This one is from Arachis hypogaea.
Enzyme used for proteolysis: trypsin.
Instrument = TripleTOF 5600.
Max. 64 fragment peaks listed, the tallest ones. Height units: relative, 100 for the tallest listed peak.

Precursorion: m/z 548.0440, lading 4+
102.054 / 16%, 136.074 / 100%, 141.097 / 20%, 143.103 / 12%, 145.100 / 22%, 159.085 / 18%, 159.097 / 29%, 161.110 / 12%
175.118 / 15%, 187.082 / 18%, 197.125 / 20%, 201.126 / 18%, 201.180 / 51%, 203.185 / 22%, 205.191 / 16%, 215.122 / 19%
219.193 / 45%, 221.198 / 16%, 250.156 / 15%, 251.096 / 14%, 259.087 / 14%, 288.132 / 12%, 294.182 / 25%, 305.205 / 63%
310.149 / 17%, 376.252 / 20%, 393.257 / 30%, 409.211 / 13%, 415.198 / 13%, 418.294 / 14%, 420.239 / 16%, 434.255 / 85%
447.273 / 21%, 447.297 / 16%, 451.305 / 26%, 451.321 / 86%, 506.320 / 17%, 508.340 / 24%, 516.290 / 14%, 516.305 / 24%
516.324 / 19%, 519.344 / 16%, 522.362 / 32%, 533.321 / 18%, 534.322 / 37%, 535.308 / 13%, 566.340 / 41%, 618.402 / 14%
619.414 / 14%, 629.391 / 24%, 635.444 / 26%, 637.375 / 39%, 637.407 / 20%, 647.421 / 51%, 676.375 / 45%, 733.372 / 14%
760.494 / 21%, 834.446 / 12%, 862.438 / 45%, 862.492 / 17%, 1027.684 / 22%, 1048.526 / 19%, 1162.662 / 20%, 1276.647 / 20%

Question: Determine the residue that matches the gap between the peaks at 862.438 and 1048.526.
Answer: That is a gap of 186.088, so it matches tryptophan (W) (residue mass 186.079).

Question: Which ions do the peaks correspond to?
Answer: 102.05 immonium E | 136.07 immonium Y | 415.20 int. WLD | 434.26 b1 | 451.32 y1 | 519.34 a2 | 566.34 y2 | 637.38 y3 | 676.38 b3 | 834.45 a5 | 862.44 b5 | 1048.53 b6 | 1276.65 b8

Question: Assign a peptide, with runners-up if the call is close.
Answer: (itraq8)-ELEGEWLDYIADK(itraq8)
Estimated probability: 99%